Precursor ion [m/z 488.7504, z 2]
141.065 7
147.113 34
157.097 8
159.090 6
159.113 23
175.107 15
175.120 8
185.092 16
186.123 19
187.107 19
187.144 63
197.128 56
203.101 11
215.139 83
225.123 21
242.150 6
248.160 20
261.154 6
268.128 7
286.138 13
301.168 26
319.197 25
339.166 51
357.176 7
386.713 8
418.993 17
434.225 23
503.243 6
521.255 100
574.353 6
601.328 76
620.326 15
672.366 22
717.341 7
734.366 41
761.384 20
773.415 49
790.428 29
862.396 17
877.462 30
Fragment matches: y1 +K at 147.113, y2 +T at 248.160, y3 +A at 319.197, y4 +N[Deamidated] at 434.225, y5 +S at 521.255, y6 +V at 620.326, y7 +N at 734.366, b3 +EIN at 357.176, y5-H2O at 503.243, y7-NH3 at 717.341, b2-H2O at 225.123, b3-H2O at 339.166, a2 at 215.139, internal-VS-CO at 159.113, internal-VS at 187.107
Likeliest peptide: EINVSN[Deamidated]ATK
ID confidence: 99%
Mods: deamidation on N6
Molecular formula: C40H69N11O17
Bonds covered: 7 of 8
Protein match: Aspartate--tRNA ligase, cytoplasmic (dars-1, Q03577)
Taxon: Caenorhabditis elegans
Order not fixed by the main ion series: E1-I2

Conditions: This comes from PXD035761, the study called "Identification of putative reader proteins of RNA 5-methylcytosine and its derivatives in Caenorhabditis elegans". This one is from Caenorhabditis elegans. Sample details: material: whole worm lysate, RNA bait pulldown; time: gravid adult; medium: NGM plates with E. coli HB101. Digest: trypsin. Instrument | Q Exactive. Fragment m/z values are singly charged equivalents where a charge could be assigned, and as recorded otherwise.